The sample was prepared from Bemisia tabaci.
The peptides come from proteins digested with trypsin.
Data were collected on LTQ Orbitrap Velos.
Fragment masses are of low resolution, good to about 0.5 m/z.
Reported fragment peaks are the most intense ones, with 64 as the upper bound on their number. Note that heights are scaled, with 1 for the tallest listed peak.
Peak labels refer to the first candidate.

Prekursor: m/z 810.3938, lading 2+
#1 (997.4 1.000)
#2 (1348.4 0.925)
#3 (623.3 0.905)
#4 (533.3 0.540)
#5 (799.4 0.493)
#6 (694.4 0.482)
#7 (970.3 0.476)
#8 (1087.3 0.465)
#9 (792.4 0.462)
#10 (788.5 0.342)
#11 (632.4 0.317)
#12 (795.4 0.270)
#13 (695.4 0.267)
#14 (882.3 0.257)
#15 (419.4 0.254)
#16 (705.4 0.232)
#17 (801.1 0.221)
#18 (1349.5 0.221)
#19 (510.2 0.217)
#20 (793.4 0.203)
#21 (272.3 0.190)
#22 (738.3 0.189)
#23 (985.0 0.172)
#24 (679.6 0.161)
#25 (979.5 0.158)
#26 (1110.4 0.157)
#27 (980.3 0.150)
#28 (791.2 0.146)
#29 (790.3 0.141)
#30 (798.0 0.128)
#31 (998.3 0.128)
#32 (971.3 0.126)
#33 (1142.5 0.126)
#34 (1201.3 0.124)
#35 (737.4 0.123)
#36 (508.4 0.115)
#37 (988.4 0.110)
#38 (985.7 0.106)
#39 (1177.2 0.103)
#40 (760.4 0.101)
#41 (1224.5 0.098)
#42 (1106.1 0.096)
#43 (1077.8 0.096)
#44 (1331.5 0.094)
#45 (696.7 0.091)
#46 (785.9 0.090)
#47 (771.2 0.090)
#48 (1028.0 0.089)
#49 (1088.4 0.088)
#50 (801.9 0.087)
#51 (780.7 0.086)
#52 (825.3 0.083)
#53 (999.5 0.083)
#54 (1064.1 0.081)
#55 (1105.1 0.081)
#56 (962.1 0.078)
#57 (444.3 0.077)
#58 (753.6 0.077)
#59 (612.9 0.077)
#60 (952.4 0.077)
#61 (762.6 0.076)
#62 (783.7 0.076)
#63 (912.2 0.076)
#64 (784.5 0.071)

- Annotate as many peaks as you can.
  272.3 (y2), 419.4 (y3), 510.2 (b5), 533.3 (y4), 612.9 (y10^2), 623.3 (b6), 632.4 (y5), 705.4 (y12^2), 738.3 (b7), 795.4 (y6), 825.3 (b8), 882.3 (y7), 970.3 (b9-18), 971.3 (b9-18 13C), 979.5 (y8-18), 988.4 (b9), 997.4 (y8), 998.3 (y8 13C), 1087.3 (b10), 1088.4 (b10 13C), 1110.4 (y9), 1224.5 (y10), 1331.5 (b12-17), 1348.4 (b12), 1349.5 (b12 13C)

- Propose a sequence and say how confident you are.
  [Gln->pyro-Glu]-QVGQNIDSYVNFPR [99%]